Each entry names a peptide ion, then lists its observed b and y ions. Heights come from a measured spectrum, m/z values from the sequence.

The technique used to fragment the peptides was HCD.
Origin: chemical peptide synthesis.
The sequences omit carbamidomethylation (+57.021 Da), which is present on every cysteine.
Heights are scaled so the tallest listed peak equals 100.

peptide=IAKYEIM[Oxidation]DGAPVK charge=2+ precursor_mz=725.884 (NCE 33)
147.11,34% <y1>
185.13,13% <b2>
246.18,9% <y2>
313.22,13% <b3>
343.23,100% <y3>
414.27,9% <y4>
423.72,1% <y8^2>
471.29,49% <y5>
476.29,35% <b4>
519.25,2% <b9^2>
554.77,2% <b10^2>
586.32,16% <y6>
605.33,15% <b5>
633.82,44% <y11^2>
669.34,38% <y12^2>
718.41,6% <b6>
733.35,21% <y7>
846.44,21% <y8>
865.45,2% <b7>
975.48,34% <y9>
980.48,3% <b8>
1037.50,2% <b9>
1108.53,9% <b10>
1138.54,48% <y10>
1266.64,7% <y11>
1304.66,2% <b12>
1337.68,2% <y12>

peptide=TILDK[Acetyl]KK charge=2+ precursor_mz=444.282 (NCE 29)
147.11,3% <y1>
215.14,25% <b2>
275.21,6% <y2>
337.22,14% <y5^2>
393.76,9% <y6^2>
445.31,16% <y3>
560.34,20% <y4>
673.42,100% <y5>
786.51,3% <y6>

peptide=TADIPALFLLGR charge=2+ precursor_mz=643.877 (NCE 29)
173.09,11% <b2>
175.12,2% <y1>
232.14,2% <y2>
288.12,68% <b3>
345.22,2% <y3>
401.20,4% <b4>
443.78,9% <y8^2>
458.31,3% <y4>
605.38,6% <y5>
718.46,5% <y6>
789.50,5% <y7>
886.55,100% <y8>
999.63,3% <y9>
1114.66,11% <y10>

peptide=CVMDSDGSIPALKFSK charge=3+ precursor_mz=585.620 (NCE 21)
260.11,24% <b2>
391.15,4% <b3>
395.74,39% <y7^2>
452.29,2% <y8^2>
506.17,2% <b4>
524.31,4% <y10^2>
581.83,3% <y11^2>
622.39,1% <y5>
625.34,7% <y12^2>
682.86,21% <y13^2>
693.43,1% <y6>
748.38,100% <y14^2>
765.25,3% <b7>
790.48,42% <y7>
797.91,3% <y15^2>
852.29,13% <b8>
965.37,1% <b9>

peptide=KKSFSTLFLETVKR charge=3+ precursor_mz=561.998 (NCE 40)
129.10,100% <b2^2>
175.12,76% <y1>
246.15,3% <b4^2>
252.17,3% <y4^2>
257.20,7% <b2>
303.21,10% <y2>
373.23,4% <y6^2>
402.28,11% <y3>
446.77,3% <y7^2>
491.30,4% <b4>
503.33,45% <y4>
578.33,4% <b5>
597.35,4% <y10^2>
632.37,62% <y5>
679.38,10% <b6>
691.39,4% <b12^2>
745.46,53% <y6>
755.44,3% <b13^2>
778.45,4% <y13^2>
792.46,17% <b7>
892.53,34% <y7>
939.53,12% <b8>
1005.61,7% <y8>
1193.69,3% <y10>

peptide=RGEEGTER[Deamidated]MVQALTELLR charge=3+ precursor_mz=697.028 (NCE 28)
175.12,10% <y1>
288.20,9% <y2>
343.17,2% <b3>
401.29,12% <y3>
458.71,33% <b8^2>
472.22,2% <b4>
472.28,5% <y8^2>
524.23,15% <b9^2>
529.24,2% <b5>
530.33,18% <y4>
573.76,8% <b10^2>
630.28,12% <b6>
631.38,50% <y5>
637.79,8% <b11^2>
673.31,20% <b12^2>
744.46,54% <y6>
759.33,31% <b7>
815.50,77% <y7>
916.41,35% <b8>
943.56,100% <y8>
1042.63,30% <y9>
1047.45,37% <b9>
1146.52,18% <b10>
1173.67,14% <y10>

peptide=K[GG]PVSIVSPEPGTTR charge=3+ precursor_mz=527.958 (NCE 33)
175.12,2% <y1>
266.15,26% <y5^2>
276.17,1% <y2>
340.20,3% <b2>
377.21,2% <y3>
379.20,12% <y7^2>
413.25,4% <b7^2>
422.71,5% <y8^2>
434.24,11% <y4>
439.27,7% <b3>
461.77,2% <b8^2>
526.30,8% <b4>
531.29,100% <y5>
639.38,29% <b5>
660.33,9% <y6>
738.45,19% <b6>
757.38,36% <y7>
825.48,16% <b7>
844.42,17% <y8>
943.48,1% <y9>
1051.58,2% <b9>

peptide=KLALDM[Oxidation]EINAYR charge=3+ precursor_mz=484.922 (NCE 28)
175.12,4% <y1>
242.19,2% <b2>
262.13,3% <y4^2>
313.22,4% <b3>
318.68,3% <y5^2>
338.18,8% <y2>
344.69,7% <b6^2>
409.22,23% <y3>
426.31,7% <b4>
523.26,100% <y4>
541.33,15% <b5>
636.35,17% <y5>
688.37,12% <b6>
765.39,7% <y6>
817.41,40% <b7>
930.50,2% <b8>

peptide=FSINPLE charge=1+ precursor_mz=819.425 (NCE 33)
148.06,2% <y1>
235.11,18% <b2>
261.14,21% <y2>
348.19,4% <b3>
358.20,100% <y3>
462.23,12% <b4>
472.24,17% <y4>
559.29,8% <b5>
672.36,3% <y6>

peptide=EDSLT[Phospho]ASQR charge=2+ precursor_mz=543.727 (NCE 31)
175.12,24% <y1>
245.08,25% <b2>
303.18,14% <y2>
332.11,16% <b3>
378.18,6% <y6^2>
390.21,100% <y3>
421.69,3% <y7^2>
445.19,3% <b4>
461.25,65% <y4>
642.26,12% <y5>
842.38,13% <y7>

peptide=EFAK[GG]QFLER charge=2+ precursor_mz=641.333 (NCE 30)
175.12,37% <y1>
277.12,21% <b2>
304.16,40% <y2>
417.25,41% <y3>
467.76,24% <y6^2>
503.28,31% <y7^2>
564.31,77% <y4>
576.81,11% <y8^2>
590.29,4% <b4>
692.37,100% <y5>
934.51,31% <y6>
1005.55,42% <y7>

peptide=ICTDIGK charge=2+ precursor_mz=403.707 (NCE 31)
147.11,9% <y1>
204.13,37% <y2>
274.12,14% <b2>
317.22,43% <y3>
347.17,6% <y6^2>
432.25,12% <y4>
490.20,12% <b4>
533.29,54% <y5>
693.32,100% <y6>